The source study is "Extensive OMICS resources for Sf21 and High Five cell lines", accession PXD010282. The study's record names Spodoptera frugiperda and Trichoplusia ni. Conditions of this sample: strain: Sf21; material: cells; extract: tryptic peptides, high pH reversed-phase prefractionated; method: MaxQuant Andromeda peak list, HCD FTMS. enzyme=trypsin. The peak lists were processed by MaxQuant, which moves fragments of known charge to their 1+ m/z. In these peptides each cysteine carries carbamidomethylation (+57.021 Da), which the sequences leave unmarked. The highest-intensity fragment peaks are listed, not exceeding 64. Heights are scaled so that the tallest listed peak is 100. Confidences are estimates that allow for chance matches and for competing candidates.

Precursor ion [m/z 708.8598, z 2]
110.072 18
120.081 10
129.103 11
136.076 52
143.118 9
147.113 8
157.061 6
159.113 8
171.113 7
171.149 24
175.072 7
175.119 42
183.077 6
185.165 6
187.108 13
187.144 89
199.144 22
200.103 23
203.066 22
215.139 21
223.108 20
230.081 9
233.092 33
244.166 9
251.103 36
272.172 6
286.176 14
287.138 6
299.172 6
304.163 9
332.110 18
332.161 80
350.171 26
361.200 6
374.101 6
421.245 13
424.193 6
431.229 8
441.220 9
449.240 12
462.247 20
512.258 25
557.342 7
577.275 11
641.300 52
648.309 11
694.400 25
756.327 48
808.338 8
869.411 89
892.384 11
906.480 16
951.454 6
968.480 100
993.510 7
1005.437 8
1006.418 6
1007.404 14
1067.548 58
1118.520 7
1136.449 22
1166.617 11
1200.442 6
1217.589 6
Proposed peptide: YSVVVLDEAHER
Reliability: 0.99
Chemical formula: C62H97N17O21 | Calculated monoisotopic mass: 1415.7045 Da | Intensity explained: 64% | Neutral mass: 1415.705 Da | Order taken from the database: Y1-S2
Peak labels:
110.072 18 imm. H
120.081 10 none
129.103 11 none
136.076 52 imm. Y
143.118 9 none
147.113 8 none
157.061 6 none
159.113 8 internal SV-CO
171.113 7 none
171.149 24 internal VV-CO
175.072 7 none
175.119 42 y1
183.077 6 none
185.165 6 none
187.108 13 internal SV
187.144 89 none
199.144 22 internal VV
200.103 23 none
203.066 22 none
215.139 21 none
223.108 20 a2
230.081 9 none
233.092 33 b2-H2O
244.166 9 none
251.103 36 b2
272.172 6 none
286.176 14 internal SVV
287.138 6 y2-NH3
299.172 6 none
304.163 9 y2
332.110 18 none
332.161 80 b3-H2O
350.171 26 b3
361.200 6 none
374.101 6 none
421.245 13 a4
424.193 6 y3-NH3
431.229 8 b4-H2O
441.220 9 y3
449.240 12 b4
462.247 20 none
512.258 25 y4
557.342 7 none
577.275 11 none
641.300 52 y5
648.309 11 none
694.400 25 none
756.327 48 y6
808.338 8 none
869.411 89 y7
892.384 11 none
906.480 16 none
951.454 6 y8-NH3
968.480 100 y8
993.510 7 none
1005.437 8 none
1006.418 6 none
1007.404 14 none
1067.548 58 y9
1118.520 7 none
1136.449 22 none
1166.617 11 y10
1200.442 6 none
1217.589 6 none